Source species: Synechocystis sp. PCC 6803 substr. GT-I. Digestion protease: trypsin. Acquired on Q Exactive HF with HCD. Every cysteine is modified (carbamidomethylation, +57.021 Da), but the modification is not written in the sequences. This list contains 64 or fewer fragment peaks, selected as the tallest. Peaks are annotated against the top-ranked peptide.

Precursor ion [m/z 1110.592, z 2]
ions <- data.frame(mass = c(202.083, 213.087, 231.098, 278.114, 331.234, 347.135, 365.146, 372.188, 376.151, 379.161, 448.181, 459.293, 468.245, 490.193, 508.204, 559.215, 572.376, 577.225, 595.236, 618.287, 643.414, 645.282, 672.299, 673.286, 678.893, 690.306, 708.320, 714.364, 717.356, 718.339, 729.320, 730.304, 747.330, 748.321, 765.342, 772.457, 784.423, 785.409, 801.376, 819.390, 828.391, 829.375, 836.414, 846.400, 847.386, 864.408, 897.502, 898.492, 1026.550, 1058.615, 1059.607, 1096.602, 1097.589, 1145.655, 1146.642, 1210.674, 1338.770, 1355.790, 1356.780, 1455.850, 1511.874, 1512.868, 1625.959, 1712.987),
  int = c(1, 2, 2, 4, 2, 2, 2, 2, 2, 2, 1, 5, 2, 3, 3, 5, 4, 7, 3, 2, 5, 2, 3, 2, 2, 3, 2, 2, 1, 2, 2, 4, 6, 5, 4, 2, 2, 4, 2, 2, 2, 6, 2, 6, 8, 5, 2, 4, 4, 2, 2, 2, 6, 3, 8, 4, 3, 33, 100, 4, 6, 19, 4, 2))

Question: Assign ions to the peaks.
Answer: [(202.083, "int(NS)"), (213.087, "b2-18"), (231.098, "b2"), (278.114, "int(YN)"), (331.234, "y3"), (347.135, "int(YNS-18)"), (365.146, "int(YNS)"), (372.188, "int(NSLG)"), (376.151, "b3-18"), (379.161, "int(TYN)"), (459.293, "y4"), (490.193, "b4-18"), (508.204, "b4"), (572.376, "y5"), (577.225, "b5-18"), (595.236, "b5"), (643.414, "y6"), (678.893, "y13(2+)"), (690.306, "b6-18"), (708.320, "b6"), (747.330, "b7-18"), (748.321, "b7-17"), (765.342, "b7"), (772.457, "y7"), (836.414, "a8"), (846.400, "b8-18"), (847.386, "b8-17"), (864.408, "b8"), (1059.607, "y10"), (1146.642, "y11"), (1338.770, "y13-18"), (1356.780, "y13"), (1455.850, "y14"), (1512.868, "y15"), (1625.959, "y16"), (1712.987, "y17")]

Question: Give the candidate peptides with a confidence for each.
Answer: {"ETYNSLGVPISSTVQ[+0.9840]AIQAIK": 0.99}

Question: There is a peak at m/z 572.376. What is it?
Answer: The peak at m/z 572.376 is the ion y5, which here means the last 5 residues (IQAIK), charge 1+.

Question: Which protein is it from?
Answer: Allophycocyanin beta chain (apcB, Q01952), residues 114 to 134.

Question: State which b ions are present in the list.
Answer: b2, b4, b5, b6, b7 and b8.